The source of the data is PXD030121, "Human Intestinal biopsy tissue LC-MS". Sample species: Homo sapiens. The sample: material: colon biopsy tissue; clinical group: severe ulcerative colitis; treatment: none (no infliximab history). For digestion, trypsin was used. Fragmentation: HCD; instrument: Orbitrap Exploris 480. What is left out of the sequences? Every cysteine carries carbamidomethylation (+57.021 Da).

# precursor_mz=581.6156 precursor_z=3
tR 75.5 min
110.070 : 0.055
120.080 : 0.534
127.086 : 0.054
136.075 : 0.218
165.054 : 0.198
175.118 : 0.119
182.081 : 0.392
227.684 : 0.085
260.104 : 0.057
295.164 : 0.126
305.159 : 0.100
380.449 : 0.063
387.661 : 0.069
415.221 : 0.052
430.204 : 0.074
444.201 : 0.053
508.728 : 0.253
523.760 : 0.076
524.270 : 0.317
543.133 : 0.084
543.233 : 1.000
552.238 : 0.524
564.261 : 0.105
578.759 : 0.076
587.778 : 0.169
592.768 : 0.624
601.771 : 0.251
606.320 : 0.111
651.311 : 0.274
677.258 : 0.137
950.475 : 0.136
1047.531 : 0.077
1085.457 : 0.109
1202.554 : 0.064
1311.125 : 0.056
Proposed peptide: HTHEGDPLESVVFIY (0.99)
Modified residues: none
Explained intensity: 70%
Bonds covered: 9 of 14
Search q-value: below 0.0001
Precursor neutral mass: 1741.825 Da
Cleavage: one end was not made by the enzyme
Order not shown by the fragments: H1-D6
Labelled peaks:
110.070 : 0.055 <immonium H>
120.080 : 0.534 <immonium F>
127.086 : 0.054 <?>
136.075 : 0.218 <immonium Y>
165.054 : 0.198 <?>
175.118 : 0.119 <?>
182.081 : 0.392 <y1>
227.684 : 0.085 <?>
260.104 : 0.057 <?>
295.164 : 0.126 <y2>
305.159 : 0.100 <?>
380.449 : 0.063 <?>
387.661 : 0.069 <b7 2+>
415.221 : 0.052 <?>
430.204 : 0.074 <?>
444.201 : 0.053 <b8 2+>
508.728 : 0.253 <b9 2+>
523.760 : 0.076 <?>
524.270 : 0.317 <?>
543.133 : 0.084 <?>
543.233 : 1.000 <b10-H2O 2+>
552.238 : 0.524 <b10 2+>
564.261 : 0.105 <?>
578.759 : 0.076 <?>
587.778 : 0.169 <?>
592.768 : 0.624 <b11-H2O 2+>
601.771 : 0.251 <b11 2+>
606.320 : 0.111 <?>
651.311 : 0.274 <b12 2+>
677.258 : 0.137 <b6>
950.475 : 0.136 <?>
1047.531 : 0.077 <?>
1085.457 : 0.109 <b10-H2O>
1202.554 : 0.064 <b11>
1311.125 : 0.056 <?>